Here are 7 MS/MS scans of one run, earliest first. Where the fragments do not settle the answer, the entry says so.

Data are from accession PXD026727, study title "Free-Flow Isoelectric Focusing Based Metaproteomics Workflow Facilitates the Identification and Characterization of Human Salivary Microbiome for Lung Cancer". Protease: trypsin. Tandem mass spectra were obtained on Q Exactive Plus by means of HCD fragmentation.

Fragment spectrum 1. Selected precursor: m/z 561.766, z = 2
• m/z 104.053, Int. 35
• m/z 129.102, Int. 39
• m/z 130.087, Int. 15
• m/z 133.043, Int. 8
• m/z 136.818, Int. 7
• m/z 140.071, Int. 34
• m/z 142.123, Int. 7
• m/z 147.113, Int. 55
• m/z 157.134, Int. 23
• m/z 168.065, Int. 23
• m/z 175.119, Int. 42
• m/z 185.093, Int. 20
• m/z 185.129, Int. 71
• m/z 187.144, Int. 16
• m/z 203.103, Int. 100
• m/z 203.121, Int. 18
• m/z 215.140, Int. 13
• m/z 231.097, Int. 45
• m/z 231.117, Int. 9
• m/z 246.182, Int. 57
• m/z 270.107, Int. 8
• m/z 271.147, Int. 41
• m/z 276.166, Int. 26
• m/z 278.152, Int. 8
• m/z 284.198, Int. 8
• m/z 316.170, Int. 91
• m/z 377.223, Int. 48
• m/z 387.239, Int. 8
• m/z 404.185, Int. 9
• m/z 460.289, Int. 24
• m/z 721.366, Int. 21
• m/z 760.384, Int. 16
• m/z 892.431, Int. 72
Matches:
1. TEGNC(cam)TALTR (95%)
Matched intensity: 34% | Order not shown by the fragments: T1-E2, G3-N4, C5-T6, A7-L8
Marked peaks: 133.043 imm C(cam), 175.119 y1, 203.103 a2, 231.097 b2, 270.107 b3-H2O, 276.166 y2, 460.289 y4, 721.366 y6, 892.431 y8

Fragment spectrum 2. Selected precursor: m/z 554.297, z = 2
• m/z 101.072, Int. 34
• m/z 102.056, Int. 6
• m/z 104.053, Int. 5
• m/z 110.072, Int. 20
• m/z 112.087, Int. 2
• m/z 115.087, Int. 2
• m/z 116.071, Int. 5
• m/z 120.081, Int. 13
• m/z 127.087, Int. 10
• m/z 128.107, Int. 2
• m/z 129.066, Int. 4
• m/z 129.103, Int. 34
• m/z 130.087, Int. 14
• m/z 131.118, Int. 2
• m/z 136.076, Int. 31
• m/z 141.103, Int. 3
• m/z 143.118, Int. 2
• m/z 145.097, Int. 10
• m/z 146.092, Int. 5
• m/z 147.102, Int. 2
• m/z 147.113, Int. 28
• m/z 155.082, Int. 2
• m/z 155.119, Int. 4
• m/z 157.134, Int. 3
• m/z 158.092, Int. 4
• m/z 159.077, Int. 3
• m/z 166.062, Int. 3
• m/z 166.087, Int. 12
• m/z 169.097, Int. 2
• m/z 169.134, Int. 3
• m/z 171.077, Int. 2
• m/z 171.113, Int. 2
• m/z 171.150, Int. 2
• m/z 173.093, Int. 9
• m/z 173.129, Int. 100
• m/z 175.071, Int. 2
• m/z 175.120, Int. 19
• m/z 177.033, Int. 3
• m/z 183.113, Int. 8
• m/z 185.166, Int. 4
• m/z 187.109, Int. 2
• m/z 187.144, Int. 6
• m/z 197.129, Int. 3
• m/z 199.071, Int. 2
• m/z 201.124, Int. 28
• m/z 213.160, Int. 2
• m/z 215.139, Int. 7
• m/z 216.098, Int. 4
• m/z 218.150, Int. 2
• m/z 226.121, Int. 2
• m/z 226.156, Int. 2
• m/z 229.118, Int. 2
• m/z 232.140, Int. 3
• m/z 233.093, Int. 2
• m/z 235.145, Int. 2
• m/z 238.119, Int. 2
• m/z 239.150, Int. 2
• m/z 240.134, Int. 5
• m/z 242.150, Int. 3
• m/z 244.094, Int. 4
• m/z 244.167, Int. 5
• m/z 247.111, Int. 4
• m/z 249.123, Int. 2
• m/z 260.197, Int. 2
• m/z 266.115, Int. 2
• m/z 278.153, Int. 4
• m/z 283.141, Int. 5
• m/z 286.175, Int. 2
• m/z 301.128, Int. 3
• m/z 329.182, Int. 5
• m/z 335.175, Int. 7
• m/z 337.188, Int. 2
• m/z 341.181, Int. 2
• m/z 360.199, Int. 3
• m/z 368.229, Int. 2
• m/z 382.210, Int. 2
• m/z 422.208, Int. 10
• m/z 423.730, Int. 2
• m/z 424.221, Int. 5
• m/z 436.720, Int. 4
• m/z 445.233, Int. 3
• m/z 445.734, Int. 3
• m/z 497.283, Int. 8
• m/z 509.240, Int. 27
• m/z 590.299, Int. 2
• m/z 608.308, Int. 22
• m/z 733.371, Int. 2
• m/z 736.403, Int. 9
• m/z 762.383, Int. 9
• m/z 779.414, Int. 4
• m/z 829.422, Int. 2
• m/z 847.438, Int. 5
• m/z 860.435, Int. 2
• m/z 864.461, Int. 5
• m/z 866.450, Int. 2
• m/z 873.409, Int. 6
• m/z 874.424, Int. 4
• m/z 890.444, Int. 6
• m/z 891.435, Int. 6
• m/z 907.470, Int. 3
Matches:
1. NTTKYGPQAK (75%)
2. other (25%)
Marked peaks: 101.072 imm Q, 129.103 y1-H2O, 130.087 y1-NH3, 136.076 imm Y, 147.113 y1, 199.071 b2-NH3, 201.124 y2-NH3, 216.098 b2, 218.150 y2, 283.141 GPQ internal, 329.182 y3-NH3, 436.720 b8-H2O^2+, 445.233 b4, 445.734 b8^2+, 497.283 y9^2+, 590.299 b5-H2O, 608.308 b5, 762.383 b7, 873.409 b8-NH3, 874.424 b8-NH3 M+1, 890.444 b8, 891.435 b8 M+1

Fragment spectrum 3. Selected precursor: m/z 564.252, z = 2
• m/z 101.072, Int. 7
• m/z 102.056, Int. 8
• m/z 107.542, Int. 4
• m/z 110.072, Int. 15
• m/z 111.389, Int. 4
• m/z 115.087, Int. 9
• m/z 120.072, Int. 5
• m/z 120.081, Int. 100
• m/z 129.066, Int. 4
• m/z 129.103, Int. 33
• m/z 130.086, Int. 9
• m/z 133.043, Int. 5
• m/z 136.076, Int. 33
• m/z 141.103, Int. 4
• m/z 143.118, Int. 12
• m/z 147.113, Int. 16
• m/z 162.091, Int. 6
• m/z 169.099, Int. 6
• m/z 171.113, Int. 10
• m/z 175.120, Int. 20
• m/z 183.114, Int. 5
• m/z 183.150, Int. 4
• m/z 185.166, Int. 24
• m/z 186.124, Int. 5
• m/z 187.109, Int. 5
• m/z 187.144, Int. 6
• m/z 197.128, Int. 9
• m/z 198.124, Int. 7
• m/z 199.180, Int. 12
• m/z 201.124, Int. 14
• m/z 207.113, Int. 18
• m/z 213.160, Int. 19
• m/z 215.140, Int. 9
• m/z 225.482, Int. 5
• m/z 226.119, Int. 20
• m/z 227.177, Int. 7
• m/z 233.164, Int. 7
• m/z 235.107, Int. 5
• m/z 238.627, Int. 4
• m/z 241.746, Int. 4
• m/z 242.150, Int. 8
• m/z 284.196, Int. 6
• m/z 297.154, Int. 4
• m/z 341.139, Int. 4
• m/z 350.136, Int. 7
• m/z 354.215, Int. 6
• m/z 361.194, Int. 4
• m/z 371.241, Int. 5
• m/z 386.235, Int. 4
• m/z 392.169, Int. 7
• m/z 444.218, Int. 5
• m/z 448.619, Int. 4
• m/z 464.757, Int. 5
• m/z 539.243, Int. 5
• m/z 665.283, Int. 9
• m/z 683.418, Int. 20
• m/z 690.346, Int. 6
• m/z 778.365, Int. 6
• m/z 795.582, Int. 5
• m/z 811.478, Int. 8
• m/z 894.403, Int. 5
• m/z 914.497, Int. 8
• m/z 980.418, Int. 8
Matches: unidentified

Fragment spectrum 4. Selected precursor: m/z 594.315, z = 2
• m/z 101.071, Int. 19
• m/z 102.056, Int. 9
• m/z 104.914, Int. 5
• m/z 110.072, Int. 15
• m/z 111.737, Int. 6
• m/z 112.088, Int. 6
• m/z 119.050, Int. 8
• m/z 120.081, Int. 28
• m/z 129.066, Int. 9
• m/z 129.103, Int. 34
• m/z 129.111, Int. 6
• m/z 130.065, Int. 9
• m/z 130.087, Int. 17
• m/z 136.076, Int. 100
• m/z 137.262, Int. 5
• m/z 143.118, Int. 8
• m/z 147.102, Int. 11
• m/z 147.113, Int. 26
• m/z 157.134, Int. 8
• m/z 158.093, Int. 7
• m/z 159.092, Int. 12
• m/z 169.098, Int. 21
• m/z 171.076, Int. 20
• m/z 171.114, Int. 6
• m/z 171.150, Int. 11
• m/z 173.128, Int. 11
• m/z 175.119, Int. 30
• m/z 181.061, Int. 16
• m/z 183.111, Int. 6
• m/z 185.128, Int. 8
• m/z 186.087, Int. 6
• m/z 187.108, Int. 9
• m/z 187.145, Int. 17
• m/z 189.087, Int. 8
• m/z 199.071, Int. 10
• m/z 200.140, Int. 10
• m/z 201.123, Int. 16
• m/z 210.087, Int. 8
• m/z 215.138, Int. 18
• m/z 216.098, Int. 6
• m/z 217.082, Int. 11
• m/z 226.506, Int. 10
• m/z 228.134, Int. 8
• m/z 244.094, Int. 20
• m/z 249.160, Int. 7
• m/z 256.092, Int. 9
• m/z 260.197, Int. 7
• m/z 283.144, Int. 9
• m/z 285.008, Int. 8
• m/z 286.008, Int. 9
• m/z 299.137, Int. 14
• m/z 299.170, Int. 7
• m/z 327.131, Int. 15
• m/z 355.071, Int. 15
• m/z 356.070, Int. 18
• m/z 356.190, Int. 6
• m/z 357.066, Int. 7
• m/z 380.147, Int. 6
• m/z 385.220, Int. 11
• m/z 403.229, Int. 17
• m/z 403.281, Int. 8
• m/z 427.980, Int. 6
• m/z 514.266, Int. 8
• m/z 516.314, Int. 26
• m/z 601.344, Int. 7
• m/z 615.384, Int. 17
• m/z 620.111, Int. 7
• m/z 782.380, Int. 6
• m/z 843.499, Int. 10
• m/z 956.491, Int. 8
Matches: no peptide assigned

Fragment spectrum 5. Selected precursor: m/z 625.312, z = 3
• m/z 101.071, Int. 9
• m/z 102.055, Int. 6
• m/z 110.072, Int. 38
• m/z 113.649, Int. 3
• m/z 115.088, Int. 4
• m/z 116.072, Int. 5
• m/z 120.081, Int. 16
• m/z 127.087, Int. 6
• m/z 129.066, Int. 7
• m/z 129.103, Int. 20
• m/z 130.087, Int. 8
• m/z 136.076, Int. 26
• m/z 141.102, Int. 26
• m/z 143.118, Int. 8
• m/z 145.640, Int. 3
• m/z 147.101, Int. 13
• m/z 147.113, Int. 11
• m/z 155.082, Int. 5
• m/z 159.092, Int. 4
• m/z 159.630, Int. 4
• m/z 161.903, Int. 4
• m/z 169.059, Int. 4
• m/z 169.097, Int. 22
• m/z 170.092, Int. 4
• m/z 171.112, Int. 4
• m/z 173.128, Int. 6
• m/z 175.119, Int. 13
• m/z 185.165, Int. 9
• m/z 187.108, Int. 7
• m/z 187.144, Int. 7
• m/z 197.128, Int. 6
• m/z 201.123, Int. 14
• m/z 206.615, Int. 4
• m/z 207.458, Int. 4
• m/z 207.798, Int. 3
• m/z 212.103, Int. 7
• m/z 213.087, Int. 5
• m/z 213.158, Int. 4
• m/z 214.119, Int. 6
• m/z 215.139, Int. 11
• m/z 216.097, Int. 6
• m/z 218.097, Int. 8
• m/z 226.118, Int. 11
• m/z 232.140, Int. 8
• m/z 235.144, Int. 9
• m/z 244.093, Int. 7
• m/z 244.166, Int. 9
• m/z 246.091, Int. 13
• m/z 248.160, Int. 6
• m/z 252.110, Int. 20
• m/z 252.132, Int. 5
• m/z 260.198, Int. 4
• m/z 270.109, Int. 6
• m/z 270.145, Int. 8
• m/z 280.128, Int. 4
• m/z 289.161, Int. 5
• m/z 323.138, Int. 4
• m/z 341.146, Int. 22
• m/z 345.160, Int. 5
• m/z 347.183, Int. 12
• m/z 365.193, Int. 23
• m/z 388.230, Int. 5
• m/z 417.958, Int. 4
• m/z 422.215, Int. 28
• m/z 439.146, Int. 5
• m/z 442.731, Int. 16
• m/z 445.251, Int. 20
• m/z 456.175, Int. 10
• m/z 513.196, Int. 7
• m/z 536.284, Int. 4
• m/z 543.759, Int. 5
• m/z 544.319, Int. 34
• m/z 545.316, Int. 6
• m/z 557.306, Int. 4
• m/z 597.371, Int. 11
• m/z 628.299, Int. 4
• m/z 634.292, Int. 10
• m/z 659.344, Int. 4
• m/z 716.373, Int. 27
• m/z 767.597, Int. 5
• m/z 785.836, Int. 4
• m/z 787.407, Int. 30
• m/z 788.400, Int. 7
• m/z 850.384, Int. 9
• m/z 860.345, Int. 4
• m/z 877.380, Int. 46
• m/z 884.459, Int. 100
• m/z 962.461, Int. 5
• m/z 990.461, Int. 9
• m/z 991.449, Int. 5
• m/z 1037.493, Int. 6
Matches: none found

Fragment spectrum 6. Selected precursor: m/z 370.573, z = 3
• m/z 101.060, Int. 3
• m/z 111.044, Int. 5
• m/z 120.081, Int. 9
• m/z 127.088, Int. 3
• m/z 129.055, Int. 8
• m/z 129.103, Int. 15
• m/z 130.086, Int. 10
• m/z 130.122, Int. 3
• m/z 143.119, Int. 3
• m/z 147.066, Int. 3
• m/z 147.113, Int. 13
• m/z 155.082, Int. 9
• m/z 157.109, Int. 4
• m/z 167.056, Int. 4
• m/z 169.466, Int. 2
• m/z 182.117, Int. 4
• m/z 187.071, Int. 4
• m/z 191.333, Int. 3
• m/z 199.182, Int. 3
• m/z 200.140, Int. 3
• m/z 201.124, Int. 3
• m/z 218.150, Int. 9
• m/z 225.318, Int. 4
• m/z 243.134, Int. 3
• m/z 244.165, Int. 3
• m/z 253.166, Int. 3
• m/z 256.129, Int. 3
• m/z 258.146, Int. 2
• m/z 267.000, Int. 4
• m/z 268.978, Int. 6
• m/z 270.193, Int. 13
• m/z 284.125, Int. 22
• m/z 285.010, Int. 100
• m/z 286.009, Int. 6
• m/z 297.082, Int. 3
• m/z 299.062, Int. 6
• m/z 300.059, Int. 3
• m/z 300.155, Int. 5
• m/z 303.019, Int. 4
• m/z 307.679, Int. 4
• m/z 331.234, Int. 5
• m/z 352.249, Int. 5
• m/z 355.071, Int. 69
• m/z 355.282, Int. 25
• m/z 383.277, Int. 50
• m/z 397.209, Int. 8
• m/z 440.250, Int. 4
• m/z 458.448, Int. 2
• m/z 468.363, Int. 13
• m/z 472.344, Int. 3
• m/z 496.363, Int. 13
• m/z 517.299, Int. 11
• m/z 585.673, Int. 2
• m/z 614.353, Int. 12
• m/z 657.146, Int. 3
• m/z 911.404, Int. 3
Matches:
1. RLLLRPWR (45%)
2. other (55%)
Marked peaks: 127.088 b2-NH3^2+, 157.109 y1-H2O, 253.166 b2-NH3, 270.193 b2, 307.679 y4^2+, 355.282 a3, 383.277 b3, 468.363 a4, 496.363 b4, 614.353 y4

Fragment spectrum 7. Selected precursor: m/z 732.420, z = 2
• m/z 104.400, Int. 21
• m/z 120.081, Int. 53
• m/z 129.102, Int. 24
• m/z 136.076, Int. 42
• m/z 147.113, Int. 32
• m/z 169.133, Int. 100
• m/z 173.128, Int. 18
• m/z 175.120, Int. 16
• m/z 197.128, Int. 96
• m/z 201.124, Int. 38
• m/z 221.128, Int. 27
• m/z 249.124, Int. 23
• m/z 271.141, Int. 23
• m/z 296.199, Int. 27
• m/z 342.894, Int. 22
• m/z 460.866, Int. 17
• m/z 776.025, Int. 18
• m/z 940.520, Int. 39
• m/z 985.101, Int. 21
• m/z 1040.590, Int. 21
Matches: no peptide assigned